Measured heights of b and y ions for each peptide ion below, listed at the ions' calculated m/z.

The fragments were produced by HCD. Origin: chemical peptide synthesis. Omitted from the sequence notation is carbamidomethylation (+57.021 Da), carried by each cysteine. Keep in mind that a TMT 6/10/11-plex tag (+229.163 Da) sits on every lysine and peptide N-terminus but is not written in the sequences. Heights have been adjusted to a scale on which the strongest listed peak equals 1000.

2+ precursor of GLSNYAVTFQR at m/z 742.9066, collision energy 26
175.119|1000 "y1"
287.192|340 "b1"
303.178|100 "y2"
400.276|400 "b2"
450.246|110 "y3"
487.308|200 "b3"
551.294|190 "y4"
601.351|400 "b4"
650.362|100 "y5"
721.399|670 "y6"

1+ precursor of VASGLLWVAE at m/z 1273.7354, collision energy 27
329.239|50 "b1"
400.276|60 "b2"
487.308|60 "b3"
544.329|60 "b4"
657.413|310 "b5"
770.497|730 "b6"
945.504|20 "y9"
956.577|710 "b7"
1055.645|1000 "b8"
1126.682|450 "b9"

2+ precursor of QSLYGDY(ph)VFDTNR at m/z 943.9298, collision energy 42
175.119|470 "y1"
289.162|130 "y2"
358.229|510 "b1"
390.210|1000 "y3"
445.261|520 "b2"
505.237|90 "y4"
558.345|360 "b3"
652.305|70 "y5"
721.408|160 "b4"
751.373|40 "y6"
778.430|50 "b5"
893.457|380 "b6"
994.403|90 "y7"
1136.486|100 "b7"
1166.451|40 "y9"
1329.515|30 "y10"